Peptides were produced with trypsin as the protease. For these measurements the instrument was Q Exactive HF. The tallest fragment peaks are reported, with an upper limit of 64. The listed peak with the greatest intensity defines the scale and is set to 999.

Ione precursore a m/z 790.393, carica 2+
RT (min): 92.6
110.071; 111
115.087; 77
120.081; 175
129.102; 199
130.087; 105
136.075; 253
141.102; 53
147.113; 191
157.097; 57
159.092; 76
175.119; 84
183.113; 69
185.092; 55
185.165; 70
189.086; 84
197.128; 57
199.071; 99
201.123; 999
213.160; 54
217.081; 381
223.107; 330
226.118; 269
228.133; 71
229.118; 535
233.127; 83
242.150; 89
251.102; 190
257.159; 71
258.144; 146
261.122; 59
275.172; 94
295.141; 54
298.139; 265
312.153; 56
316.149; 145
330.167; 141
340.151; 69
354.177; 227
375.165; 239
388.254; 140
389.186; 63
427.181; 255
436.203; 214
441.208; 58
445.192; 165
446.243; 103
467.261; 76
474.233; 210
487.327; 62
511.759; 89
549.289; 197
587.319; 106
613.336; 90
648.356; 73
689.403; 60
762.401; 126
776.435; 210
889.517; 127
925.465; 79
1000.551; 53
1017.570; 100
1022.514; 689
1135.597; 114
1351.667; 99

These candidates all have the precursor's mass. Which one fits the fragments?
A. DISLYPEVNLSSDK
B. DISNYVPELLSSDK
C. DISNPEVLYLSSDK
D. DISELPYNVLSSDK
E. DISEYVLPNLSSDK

Final answer: D, DISELPYNVLSSDK. Match counts for b and y ions: 7 for A, 6 for B, 6 for C, 13 for D and 8 for E.

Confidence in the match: almost certain, 99%
Fragment assignments: {"147.11": "y1", "436.20": "y4", "549.29": "y5", "648.36": "y6", "762.40": "y7", "925.47": "y8", "1022.51": "y9", "511.76": "y9^2+", "1135.60": "y10", "1351.67": "y12", "229.12": "b2", "316.15": "b3", "445.19": "b4", "129.10": "y1-H2O", "130.09": "y1-NH3", "298.14": "b3-H2O", "427.18": "b4-H2O", "201.12": "a2", "185.17": "internal-VL-CO", "189.09": "internal-SE-CO", "199.07": "internal-SE-H2O", "213.16": "internal-VL", "217.08": "internal-SE", "233.13": "internal-PY-CO", "261.12": "internal-PY", "312.15": "internal-ISE-H2O", "330.17": "internal-ISE", "375.17": "internal-PYN", "474.23": "internal-PYNV", "587.32": "internal-PYNVL", "136.08": "immonium Y"}
Probably co-isolated: SYSPQQISAMVLQK/2 at m/z 790.41, with b2 251.10, y2 275.17, y3 388.25, y4 487.33, y6 689.40, y7 776.44, y8 889.52, y9 1017.57